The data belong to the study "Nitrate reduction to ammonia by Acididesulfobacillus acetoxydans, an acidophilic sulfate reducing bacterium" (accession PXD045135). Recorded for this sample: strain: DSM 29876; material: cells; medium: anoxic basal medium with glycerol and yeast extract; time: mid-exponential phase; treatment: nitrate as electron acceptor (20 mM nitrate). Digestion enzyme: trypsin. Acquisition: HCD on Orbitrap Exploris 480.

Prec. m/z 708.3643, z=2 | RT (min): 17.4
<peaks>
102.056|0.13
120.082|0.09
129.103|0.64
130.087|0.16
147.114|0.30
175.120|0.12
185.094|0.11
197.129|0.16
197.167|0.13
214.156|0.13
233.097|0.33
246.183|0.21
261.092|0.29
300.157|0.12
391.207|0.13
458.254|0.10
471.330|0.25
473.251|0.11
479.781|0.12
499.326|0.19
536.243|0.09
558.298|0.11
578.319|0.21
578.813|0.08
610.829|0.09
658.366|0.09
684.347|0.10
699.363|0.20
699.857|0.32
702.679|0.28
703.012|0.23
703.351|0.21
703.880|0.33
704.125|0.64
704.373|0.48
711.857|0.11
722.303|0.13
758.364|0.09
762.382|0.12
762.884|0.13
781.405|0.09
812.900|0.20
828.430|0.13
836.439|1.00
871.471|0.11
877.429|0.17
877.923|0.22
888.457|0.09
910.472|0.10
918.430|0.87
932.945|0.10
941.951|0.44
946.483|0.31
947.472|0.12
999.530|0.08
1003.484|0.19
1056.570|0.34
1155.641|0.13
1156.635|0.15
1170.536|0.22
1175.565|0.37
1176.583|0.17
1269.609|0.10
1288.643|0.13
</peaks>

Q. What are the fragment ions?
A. y1-H2O 129.10, y9 1056.57, a2 233.10, p-NH3++ 699.86, y1 147.11, b2 261.09, b10 1170.54, y10++ 578.32, y2 246.18, p-H2O++ 699.36, y1-NH3 130.09, y10 M+1 1156.64, a1 102.06, y10 1155.64, y7 871.47, b11 1269.61, y5 658.37, b7 758.36, y8 999.53

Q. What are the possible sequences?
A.
- EMVGQGRPWEVK - 0.99
Probably mixed in: KISGIPVADEEMK, 2+, precursor 708.88. Ions: b5 499.33, y4 536.24, y6 722.30, y8 918.43, y11 1175.57, y12 1288.64